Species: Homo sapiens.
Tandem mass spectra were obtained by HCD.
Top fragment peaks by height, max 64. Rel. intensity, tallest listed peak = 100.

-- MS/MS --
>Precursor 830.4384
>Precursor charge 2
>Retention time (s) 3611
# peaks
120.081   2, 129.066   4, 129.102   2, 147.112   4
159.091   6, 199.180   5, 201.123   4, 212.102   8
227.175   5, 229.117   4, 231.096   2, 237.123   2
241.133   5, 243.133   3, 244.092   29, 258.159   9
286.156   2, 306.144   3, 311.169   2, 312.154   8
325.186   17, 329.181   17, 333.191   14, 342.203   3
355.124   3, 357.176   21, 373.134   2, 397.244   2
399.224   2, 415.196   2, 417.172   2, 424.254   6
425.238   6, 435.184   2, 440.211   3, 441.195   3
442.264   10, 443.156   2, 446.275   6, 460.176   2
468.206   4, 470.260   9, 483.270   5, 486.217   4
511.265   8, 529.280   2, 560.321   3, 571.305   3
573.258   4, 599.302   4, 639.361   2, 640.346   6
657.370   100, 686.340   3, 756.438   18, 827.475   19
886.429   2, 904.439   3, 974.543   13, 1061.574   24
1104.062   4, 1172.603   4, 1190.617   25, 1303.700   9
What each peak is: 147.112 = y_1 +K; 333.191 = y_2 +W; 446.275 = y_3 +L; 560.321 = y_4 +N; 657.370 = y_5 +P; 756.438 = y_6 +V; 827.475 = y_7 +A; 974.543 = y_8 +F; 1061.574 = y_9 +S; 1190.617 = y_10 +E; 1303.700 = y_11 +L; 129.066 = b_2 +GA; 244.092 = b_3 +D; 357.176 = b_4 +L; 470.260 = b_5 +L; 599.302 = b_6 +E; 686.340 = b_7 +S; 904.439 = b_9 +FA; 129.102 = y_1-H2O; 640.346 = y_5-NH3; 1172.603 = y_10-H2O; 886.429 = b_9-H2O; 329.181 = a_4; 442.264 = a_5; 571.305 = a_6; 199.180 = LL-CO internal; 201.123 = DL-CO internal; 212.102 = PN internal; 227.175 = LL internal; 229.117 = DL internal; 243.133 = LE internal; 306.144 = SFA internal; 311.169 = VPN internal; 325.186 = PNL internal; 342.203 = DLL internal; 424.254 = VPNL internal; 435.184 = ESFA internal; 511.265 = PNLW internal; 120.081 = immonium F; 159.091 = immonium W
Call: GADLLESFAVPNLWK (99%)
Modifications: none | Molecular formula: C78H118N18O22 | Bonds covered: 13 of 14 | Source protein: Nicotinamide/nicotinic acid mononucleotide adenylyltransferase 1 (NMNAT1, Q9HAN9) | Species: Homo sapiens | Neutral mass: 1658.862 Da | Residues whose order the peaks leave open: G1-A2